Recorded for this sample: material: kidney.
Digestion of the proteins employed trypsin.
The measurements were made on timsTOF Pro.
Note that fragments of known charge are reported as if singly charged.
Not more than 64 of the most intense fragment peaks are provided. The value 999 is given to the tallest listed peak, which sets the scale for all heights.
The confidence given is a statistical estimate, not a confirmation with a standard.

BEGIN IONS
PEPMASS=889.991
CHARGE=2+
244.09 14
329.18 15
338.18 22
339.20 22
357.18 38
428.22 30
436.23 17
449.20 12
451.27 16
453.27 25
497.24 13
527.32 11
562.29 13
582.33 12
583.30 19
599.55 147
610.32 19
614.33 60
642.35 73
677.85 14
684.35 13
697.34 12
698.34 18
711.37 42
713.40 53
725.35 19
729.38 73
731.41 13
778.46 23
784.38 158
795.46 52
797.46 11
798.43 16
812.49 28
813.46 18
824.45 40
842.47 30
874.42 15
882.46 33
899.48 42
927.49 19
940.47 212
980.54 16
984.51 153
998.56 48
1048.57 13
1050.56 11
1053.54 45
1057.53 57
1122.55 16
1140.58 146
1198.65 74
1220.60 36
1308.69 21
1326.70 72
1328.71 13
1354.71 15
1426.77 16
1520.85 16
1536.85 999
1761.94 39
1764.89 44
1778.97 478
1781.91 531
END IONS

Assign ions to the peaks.
- y2+ +YR, 338.18
- y4+ +YI, 614.33
- y5+ +V, 713.40
- y7+ +DV, 927.49
- y8+ +G, 984.51
- y9+ +K[hydroxyisobutyryl], 1198.65
- y10+ +Q, 1326.70
- y12+ +PL, 1536.85
- b4+, 453.27
- b6+ +QK[hydroxyisobutyryl], 795.46
- b11+, 1328.71
- y10-H2O+, 1308.69
- b9-H2O+, 1048.57
- prec+, 1778.97
- int. PLQ, 339.20

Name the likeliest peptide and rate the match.
ELPLQK[hydroxyisobutyryl]GDVVYIYR
Probability correct: 0.90
Could also be: n/a

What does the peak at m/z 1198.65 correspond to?
The signal at m/z 1198.65 is annotated y9+: the last 9 residues (KGDVVYIYR), charge 1+.

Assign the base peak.
m/z 1536.85: y12+, the last 12 residues (PLQKGDVVYIYR), charge 1+.